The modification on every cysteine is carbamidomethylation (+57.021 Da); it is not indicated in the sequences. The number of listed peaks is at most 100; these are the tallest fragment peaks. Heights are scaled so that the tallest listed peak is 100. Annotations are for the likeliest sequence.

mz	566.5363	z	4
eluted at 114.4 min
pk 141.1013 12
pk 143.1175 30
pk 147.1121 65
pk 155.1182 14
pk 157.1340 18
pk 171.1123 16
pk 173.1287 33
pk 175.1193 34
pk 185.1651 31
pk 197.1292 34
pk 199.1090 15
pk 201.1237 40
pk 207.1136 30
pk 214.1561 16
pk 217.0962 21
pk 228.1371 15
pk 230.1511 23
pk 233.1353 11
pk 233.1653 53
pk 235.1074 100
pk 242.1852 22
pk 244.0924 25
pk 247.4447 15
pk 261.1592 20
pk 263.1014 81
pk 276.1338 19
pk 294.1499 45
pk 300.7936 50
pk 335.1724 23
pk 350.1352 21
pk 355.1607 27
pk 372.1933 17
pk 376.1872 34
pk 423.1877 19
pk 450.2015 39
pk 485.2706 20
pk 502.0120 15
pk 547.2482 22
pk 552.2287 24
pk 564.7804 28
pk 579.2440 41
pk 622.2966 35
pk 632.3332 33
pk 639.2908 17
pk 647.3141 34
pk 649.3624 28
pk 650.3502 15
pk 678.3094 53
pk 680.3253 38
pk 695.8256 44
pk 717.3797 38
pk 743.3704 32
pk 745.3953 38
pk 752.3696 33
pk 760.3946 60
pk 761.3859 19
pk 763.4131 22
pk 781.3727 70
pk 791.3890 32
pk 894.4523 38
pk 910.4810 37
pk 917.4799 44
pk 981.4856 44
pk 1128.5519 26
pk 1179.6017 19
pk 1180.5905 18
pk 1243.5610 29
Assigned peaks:
781.3727	y6
147.1121	y1
760.3946	b6
294.1499	y2
695.8256	y11 2+
981.4856	y8
894.4523	y7
680.3253	y5
622.2966	y10 2+
376.1872	internal-IFD
632.3332	b5
752.3696	y12 2+
743.3704	b6-NH3
564.7804	y9 2+
1128.5519	y9
552.2287	y4
242.1852	b2
350.1352	internal-DFS
485.2706	b4
276.1338	y2-H2O
423.1877	y3
372.1933	b6-NH3 2+
Top candidate: IKENFQIFDFSLTKEEM[+15.9949]K, very high, 99%
Monoisotopic mass: 2262.1242 Da
Precursor error: -3.6 ppm
Species: Rattus norvegicus
Observed mass: 2262.116 Da
Order taken from the database: I1-K2, E3-N4

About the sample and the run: The analysed material came from Rattus norvegicus. Sample details: strain: Sprague-Dawley; material: liver; treatment: none (standard diet alone); dose: 0 mg/kg body weight; medium: standard diet; time: 12 weeks. Protein digestion was performed with trypsin. MS instrument: Q Exactive | fragmentation: HCD.